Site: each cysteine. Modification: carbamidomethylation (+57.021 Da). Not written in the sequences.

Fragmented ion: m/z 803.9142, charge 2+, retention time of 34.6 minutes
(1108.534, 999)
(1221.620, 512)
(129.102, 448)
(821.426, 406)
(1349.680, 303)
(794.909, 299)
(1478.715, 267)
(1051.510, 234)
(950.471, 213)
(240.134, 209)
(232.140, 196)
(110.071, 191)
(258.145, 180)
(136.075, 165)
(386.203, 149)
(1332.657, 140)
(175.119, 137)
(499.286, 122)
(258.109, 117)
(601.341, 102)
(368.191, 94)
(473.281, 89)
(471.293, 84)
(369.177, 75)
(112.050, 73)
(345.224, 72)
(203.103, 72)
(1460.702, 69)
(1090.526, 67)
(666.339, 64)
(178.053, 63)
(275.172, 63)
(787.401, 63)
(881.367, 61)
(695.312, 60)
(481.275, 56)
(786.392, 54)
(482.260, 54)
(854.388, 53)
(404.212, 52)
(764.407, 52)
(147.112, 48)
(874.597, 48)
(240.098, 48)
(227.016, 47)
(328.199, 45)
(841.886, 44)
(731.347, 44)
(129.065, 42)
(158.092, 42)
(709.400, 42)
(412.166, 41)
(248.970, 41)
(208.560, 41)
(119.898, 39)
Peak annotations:
| m/z | ion |
|---|---|
| 175.119 | y(1) +R |
| 232.140 | y(2) +G |
| 345.224 | y(3) +I |
| 473.281 | y(4) +Q |
| 601.341 | y(5) +Q |
| 764.407 | y(6) +Y |
| 821.426 | y(7) +G |
| 950.471 | y(8) +E |
| 1051.510 | y(9) +T |
| 1108.534 | y(10) +G |
| 1221.620 | y(11) +L |
| 1349.680 | y(12) +Q |
| 1478.715 | y(13) +E |
| 258.145 | b(2) +KE |
| 386.203 | b(3) +Q |
| 499.286 | b(4) +L |
| 786.392 | b(7) +GTE |
| 158.092 | y(1)-NH3 |
| 328.199 | y(3)-NH3 |
| 1090.526 | y(10)-H2O |
| 1332.657 | y(12)-NH3 |
| 666.339 | y(12)-H2O++ |
| 1460.702 | y(13)-H2O |
| 731.347 | y(13)-NH3++ |
| 240.134 | b(2)-H2O |
| 368.191 | b(3)-H2O |
| 369.177 | b(3)-NH3 |
| 481.275 | b(4)-H2O |
| 482.260 | b(4)-NH3 |
| 471.293 | a(4) |
| 794.909 | precursor-H2O++ |
| 240.098 | int(EQ-H2O) |
| 258.109 | int(EQ) |
| 136.075 | imm(Y) |
Peptide call: KEQLGTEGYQQIGR - 0.99
Chemical formula: C68H111N21O24
Calculated mass: 1605.8111 Da
Precursor mass error: +1.7 ppm
Bonds covered: 13 of 13
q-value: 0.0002
Order not fixed by the main ion series: none

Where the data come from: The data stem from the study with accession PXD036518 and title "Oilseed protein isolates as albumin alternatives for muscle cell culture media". Experimental condition: organism: Brassica napus; material: rapeseed protein isolate; extract: alkaline extraction, acid precipitation, soluble at pH 7.2, ultrafiltration 3 kDa. Proteolysis was carried out with trypsin. Instrument used: Orbitrap Exploris 480. Fragmentation used: HCD.